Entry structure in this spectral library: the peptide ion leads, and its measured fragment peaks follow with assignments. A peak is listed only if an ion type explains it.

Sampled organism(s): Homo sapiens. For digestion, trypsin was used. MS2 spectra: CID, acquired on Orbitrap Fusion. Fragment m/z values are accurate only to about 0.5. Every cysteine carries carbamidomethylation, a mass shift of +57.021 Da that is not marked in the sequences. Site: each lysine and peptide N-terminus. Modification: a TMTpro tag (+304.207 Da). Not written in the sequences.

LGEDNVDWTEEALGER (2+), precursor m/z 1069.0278
418.26 <0.156> b1+
545.39 <0.109> y5+
604.44 <0.081> b3+
674.30 <0.120> y6+
719.41 <0.398> b4+
720.39 <0.164> b4+ M+1
833.49 <0.142> b5+
904.49 <0.181> y8+
905.54 <0.101> y8+ M+1
932.54 <0.159> b6+
933.53 <0.116> b6+ M+1
982.11 <0.078> b15++
1029.66 <0.101> b7-H2O+
1047.58 <1.000> b7+
1048.55 <0.455> b7+ M+1
1060.28 <0.399> precursor-H2O++
1090.54 <0.902> y9+
1091.57 <0.704> y9+ M+1
1205.58 <0.188> y10+
1206.59 <0.154> y10+ M+1
1233.64 <0.144> b8+
1418.70 <0.456> y12+
1419.68 <0.495> y12+ M+1
1533.80 <0.118> y13+
1534.71 <0.125> y13+ M+1
1592.80 <0.088> b11+
1593.80 <0.097> b11+ M+1
1719.79 <0.198> y15+
1720.79 <0.237> y15+ M+1
Probability: 0.99

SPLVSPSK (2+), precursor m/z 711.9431
364.21 <0.067> a1+
392.28 <0.906> b1+
451.24 <0.163> y1+
452.15 <0.062> y1+ M+1
602.40 <0.361> b3+
603.28 <0.062> b3+ M+1
635.43 <0.657> y3+
636.41 <0.134> y3+ M+1
701.49 <0.704> b4+
722.44 <0.640> y4+
723.40 <0.210> y4+ M+1
770.46 <0.080> b5-H2O+
788.52 <0.443> b5+
789.51 <0.133> b5+ M+1
821.55 <0.253> y5+
822.35 <0.094> y5+ M+1
1031.68 <1.000> y7+
1032.59 <0.409> y7+ M+1
Probability: 0.98

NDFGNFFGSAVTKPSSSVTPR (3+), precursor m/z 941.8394
500.49 <0.165> b6++
534.36 <0.281> b2+
682.67 <0.204> y10++
732.30 <0.157> y11++
767.73 <0.091> y12++
830.53 <1.000> y8+
831.58 <0.373> y8+ M+1
839.43 <0.083> y14++
852.59 <0.196> b5+
853.64 <0.106> b5+ M+1
997.64 <0.394> b13++
1072.49 <0.142> y18++
1145.97 <0.599> y19++
1203.57 <0.198> b8+ or y20++
1262.81 <0.129> y9+
1276.98 <0.108> b19++
1363.89 <0.257> y10+
1364.88 <0.140> y10+ M+1
1460.80 <0.097> b11+
1461.83 <0.084> b11+ M+1
1462.90 <0.108> y11+
Probability: 0.99

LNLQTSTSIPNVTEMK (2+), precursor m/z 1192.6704
532.21 <0.049> b2+
582.38 <0.039> y2+
645.52 <0.039> b3+
773.46 <0.090> b4+
774.43 <0.038> b4+ M+1
812.48 <0.079> y4+
874.53 <0.059> b5+
911.50 <0.047> y5+
961.54 <0.052> b6+
1025.45 <0.040> y6+
1044.64 <0.056> b7-H2O+
1062.56 <0.080> b7+
1063.49 <0.062> b7+ M+1
1121.58 <0.038> a8+
1122.58 <1.000> y7+
1123.58 <0.621> y7+ M+1
1131.59 <0.133> b8-H2O+
1149.54 <0.091> b8+
1150.60 <0.045> b8+ M+1
1235.69 <0.100> y8+
1236.58 <0.039> y8+ M+1
1244.74 <0.531> b9-H2O+
1245.72 <0.322> b9-H2O+ M+1
1262.74 <0.228> b9+
1263.79 <0.226> b9+ M+1
1322.71 <0.073> y9+
1323.77 <0.073> y9+ M+1
1510.76 <0.065> y11+
1511.74 <0.062> y11+ M+1
1611.95 <0.076> y12+
1612.77 <0.048> y12+ M+1
Probability: 0.99

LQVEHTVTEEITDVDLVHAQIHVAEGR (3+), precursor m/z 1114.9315
668.35 <0.361> y6+
736.05 <0.415> b10++
772.67 <0.299> y14++
774.50 <0.220> b4+
900.70 <0.625> b13++
909.54 <0.348> y8+
980.55 <0.523> y9+
981.68 <0.278> y9+ M+1
1007.79 <1.000> b15++
1216.80 <0.429> y11+ or y22++
1217.90 <0.458> b19++
1281.89 <0.305> b20++
1338.63 <0.546> b21++
1407.06 <0.232> b22++
1444.79 <0.222> y13+
1556.58 <0.304> b25++
Probability: 0.99